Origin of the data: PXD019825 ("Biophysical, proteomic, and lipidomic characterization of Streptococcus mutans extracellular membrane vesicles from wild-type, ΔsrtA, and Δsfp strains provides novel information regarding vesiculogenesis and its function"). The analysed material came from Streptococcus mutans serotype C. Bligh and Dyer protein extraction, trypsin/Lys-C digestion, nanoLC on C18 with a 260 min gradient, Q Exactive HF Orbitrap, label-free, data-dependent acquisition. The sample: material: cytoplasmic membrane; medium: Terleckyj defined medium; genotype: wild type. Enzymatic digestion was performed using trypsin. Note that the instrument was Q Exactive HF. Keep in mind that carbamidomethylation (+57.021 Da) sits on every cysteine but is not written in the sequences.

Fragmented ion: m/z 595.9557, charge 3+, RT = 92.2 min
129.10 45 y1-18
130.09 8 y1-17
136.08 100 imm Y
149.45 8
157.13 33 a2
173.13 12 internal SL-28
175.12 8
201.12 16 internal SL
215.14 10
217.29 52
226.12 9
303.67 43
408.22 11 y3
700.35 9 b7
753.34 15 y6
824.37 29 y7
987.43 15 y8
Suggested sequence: AIGESLEVYAESEFNK
Confidence in the match: 90%
Other candidates: nothing close
Elemental formula: C79H120N18O29
Backbone bonds with an ion: 5 of 15
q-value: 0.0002
Organism: Streptococcus mutans
Neutral mass: 1784.845 Da
Residues whose order the peaks leave open: A1-E7, E11-E13, F14-K16